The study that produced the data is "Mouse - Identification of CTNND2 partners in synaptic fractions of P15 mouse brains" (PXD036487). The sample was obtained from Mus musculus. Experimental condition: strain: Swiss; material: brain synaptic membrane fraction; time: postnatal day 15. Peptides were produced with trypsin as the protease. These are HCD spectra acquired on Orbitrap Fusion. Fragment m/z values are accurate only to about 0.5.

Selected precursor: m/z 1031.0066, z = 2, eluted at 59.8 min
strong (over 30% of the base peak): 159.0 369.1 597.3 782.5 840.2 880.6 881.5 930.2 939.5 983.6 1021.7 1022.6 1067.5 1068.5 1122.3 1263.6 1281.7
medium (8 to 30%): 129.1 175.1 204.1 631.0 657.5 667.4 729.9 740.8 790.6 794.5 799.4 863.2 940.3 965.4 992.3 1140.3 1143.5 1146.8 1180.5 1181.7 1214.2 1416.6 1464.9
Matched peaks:
mz,ion
175.1,y1 +R
369.1,y3 +PP
597.3,y6 +GGN
840.2,y8 +QD
939.5,y9 +V
1067.5,y10 +K
1180.5,y11 +I
1281.7,y12 +T
880.6,y16²⁺
667.4,b5
1122.3,b9
1464.9,b12 +VQD
863.2,b7-H2O
1021.7,parent-H2O²⁺
940.3,y9 M+1
1181.7,y11 M+1
Candidates, best first: {"WDSYDLTIKVQDGGNPPR": "99%"}
Mods: none
Chemical formula: C91H137N25O30
Error: +1.1 ppm
Share of listed intensity explained: 47%
Bonds covered: 10 of 17
Protein: Protocadherin 1 (Pcdh1, F7BJK1)
Observed mass: 2059.999 Da